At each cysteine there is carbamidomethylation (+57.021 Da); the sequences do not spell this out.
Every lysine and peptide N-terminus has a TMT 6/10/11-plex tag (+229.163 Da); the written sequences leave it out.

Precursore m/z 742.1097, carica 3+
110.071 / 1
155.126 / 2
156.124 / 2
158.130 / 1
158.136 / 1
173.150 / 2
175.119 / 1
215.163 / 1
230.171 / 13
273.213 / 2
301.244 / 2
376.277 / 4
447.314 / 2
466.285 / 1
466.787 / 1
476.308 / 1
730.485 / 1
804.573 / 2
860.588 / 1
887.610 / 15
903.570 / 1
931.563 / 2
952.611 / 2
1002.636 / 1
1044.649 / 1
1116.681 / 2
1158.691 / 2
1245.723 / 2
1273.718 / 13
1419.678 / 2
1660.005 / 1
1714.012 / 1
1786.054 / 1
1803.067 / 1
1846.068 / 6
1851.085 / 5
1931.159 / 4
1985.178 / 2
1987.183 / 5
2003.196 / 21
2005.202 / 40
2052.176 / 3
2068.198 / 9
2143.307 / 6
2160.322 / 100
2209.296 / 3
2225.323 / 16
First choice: SQKEINDM[Oxidation]KAK - 90%
Calculated monoisotopic mass: 2223.3068 Da | Precursor error: +0.2 ppm | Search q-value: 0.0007 | From protein: Cytoskeleton-associated protein 4 (CKAP4, Q07065)
Peak assignments: cleaved tag 230.171, y1 376.277, y2 447.314, b4^2 466.285, y4^2 476.308, y3 804.573, y4-CH4SO 887.610, a4 903.570, b4 931.563, y5-CH4SO 1002.636, b5 1044.649, y6-CH4SO 1116.681, b6 1158.691, a7 1245.723, b7 1273.718, b9-CH4SO 1714.012

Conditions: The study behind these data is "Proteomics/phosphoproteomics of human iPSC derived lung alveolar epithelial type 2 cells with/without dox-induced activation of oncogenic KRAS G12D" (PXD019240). The sample is from Homo sapiens. Experimental condition: strain: iPSC line with NKX2-1 GFP and SFTPC tdTomato reporters; material: iPSC-derived alveolar epithelial type 2 cells; genotype: doxycycline-inducible KRAS G12D in AAVS1; extract: whole proteome; tmt mix: doxycycline vs vehicle. The protein sample was treated with trypsin for digestion. Instrument = Q Exactive HF-X. Fragments with a clear isotope pattern were recalculated as singly charged ions.